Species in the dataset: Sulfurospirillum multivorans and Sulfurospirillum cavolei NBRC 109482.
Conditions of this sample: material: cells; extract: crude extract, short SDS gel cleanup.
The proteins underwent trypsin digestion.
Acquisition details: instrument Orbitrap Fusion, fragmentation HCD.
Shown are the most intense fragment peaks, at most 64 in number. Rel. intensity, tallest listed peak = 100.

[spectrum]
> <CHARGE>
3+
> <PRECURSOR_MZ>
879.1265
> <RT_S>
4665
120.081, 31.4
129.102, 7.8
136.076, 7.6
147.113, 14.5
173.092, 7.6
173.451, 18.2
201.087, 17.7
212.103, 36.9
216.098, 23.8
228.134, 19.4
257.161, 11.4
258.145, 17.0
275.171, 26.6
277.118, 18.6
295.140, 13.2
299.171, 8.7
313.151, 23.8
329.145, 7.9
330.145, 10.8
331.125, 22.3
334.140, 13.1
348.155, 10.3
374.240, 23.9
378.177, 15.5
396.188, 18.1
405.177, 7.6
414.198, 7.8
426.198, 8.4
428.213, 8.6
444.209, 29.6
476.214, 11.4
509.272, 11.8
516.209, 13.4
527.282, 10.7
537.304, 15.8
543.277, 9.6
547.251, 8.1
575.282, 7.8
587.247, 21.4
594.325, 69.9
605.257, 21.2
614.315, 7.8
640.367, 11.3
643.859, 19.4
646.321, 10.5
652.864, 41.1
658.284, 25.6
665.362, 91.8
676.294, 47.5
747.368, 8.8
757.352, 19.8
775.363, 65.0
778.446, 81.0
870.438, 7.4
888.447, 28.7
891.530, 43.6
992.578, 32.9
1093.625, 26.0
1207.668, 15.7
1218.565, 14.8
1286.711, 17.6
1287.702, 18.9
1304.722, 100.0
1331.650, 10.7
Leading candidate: EAFEGAAVINTDLPNTTLIAGYVQK - near certain, 99%
Mods: none | Elemental formula: C118H187N29O39 | Calculated mass: 2634.3541 Da | Mass error: +1.4 ppm | Explained intensity: 91% | Protein: Outer membrane porin (SMUL_0636, A0AA86AJX8) | Neutral mass: 2634.358 Da | Order taken from the database: E1-A2, E4-A6, N10-D12
Fragment assignments: y1 147.113 | y2 275.171 | y3 374.240 | y4 537.304 | y5 594.325 | y6 665.362 | y7 778.446 | y8 891.530 | y9 992.578 | y10 1093.625 | y11 1207.668 | y12 1304.722 | y12(2+) 652.864 | b2 201.087 | b3 348.155 | b6 605.257 | b7 676.294 | b8 775.363 | b9 888.447 | b12 1218.565 | b13 1331.650 | y1-18 129.102 | y2-18 257.161 | y2-17 258.145 | y12-18 1286.711 | y12-17 1287.702 | y12-18(2+) 643.859 | b3-18 330.145 | b5-18 516.209 | b6-18 587.247 | b7-18 658.284 | b8-18 757.352 | b9-18 870.438 | a2 173.092 | a8 747.368 | PN internal 212.103 | NT internal 216.098 | IN internal 228.134 | FE internal 277.118 | PNT-18 internal 295.140 | GAAV internal 299.171 | PNT internal 313.151 | EGAA internal 329.145 | NTD internal 331.125 | FEG internal 334.140 | AFEG internal 405.177 | PNTT internal 414.198 | INTD internal 444.209 | PNTTL internal 527.282 | PNTTLI internal 640.367 | imm F 120.081 | imm Y 136.076